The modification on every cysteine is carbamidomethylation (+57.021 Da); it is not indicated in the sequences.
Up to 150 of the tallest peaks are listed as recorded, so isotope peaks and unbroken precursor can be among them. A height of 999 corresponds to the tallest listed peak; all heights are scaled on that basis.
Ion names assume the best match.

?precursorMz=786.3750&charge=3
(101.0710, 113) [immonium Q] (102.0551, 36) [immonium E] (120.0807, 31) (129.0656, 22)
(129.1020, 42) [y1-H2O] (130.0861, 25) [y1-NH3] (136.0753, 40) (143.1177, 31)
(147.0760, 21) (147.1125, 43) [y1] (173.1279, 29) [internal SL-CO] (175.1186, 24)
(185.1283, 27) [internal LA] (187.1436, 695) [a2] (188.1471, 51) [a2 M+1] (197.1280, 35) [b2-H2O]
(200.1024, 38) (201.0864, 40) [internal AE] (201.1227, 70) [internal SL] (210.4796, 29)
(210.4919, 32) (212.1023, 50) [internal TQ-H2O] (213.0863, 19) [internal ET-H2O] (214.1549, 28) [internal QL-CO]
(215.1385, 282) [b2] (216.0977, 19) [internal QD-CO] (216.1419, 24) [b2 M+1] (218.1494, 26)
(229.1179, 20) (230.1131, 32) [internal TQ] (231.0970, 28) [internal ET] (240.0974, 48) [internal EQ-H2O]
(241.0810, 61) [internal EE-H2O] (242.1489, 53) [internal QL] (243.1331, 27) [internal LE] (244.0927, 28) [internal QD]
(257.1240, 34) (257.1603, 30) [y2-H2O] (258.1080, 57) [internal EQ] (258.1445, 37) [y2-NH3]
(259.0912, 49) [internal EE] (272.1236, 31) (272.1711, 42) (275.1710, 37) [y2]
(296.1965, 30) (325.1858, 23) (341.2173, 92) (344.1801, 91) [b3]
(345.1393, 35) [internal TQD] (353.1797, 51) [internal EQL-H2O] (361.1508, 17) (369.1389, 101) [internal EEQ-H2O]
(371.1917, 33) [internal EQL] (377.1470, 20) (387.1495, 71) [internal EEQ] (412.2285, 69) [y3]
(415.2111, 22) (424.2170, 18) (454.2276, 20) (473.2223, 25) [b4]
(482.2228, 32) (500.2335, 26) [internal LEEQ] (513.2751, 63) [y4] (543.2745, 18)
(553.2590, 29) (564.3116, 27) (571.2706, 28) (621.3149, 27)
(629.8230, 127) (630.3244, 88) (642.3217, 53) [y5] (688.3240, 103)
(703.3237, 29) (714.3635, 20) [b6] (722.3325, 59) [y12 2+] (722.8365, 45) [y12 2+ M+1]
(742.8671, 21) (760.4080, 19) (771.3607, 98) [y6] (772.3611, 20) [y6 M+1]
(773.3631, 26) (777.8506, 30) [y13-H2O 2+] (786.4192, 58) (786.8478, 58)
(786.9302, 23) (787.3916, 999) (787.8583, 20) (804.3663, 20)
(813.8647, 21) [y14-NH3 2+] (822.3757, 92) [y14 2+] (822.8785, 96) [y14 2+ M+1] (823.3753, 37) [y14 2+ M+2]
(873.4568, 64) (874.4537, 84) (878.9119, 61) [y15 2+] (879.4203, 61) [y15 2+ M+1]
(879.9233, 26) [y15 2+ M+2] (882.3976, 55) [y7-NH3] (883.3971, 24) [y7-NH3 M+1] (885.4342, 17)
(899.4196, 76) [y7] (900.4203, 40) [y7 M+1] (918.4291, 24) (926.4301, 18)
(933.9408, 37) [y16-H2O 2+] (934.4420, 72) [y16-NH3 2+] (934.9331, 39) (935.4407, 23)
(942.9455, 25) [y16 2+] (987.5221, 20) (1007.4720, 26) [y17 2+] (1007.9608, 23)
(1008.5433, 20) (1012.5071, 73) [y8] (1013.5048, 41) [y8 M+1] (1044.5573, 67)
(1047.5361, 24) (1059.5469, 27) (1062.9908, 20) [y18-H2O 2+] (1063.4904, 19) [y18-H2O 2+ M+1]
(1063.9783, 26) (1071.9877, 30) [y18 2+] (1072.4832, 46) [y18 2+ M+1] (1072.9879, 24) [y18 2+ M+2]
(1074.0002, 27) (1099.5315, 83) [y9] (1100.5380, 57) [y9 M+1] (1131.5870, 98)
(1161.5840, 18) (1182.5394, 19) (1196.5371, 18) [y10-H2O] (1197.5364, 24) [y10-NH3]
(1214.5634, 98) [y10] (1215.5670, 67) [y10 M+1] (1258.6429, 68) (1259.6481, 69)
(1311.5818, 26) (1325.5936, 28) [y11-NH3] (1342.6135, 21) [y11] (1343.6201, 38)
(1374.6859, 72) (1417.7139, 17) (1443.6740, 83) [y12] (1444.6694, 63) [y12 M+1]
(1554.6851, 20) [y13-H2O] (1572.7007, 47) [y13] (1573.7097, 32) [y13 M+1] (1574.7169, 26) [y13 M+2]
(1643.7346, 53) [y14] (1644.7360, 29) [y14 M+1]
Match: TLEEQLAETQDSLQEETHQK
ID confidence: very strong, 99%
Not ruled out: -
Neutral mass: 2356.103 Da
Residues the ladder does not order: T1-L2

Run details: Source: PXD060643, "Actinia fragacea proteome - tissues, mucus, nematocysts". Sampled organism(s): Actinia fragacea. Peptides were produced with trypsin as the protease. Source instrument: Q Exactive HF.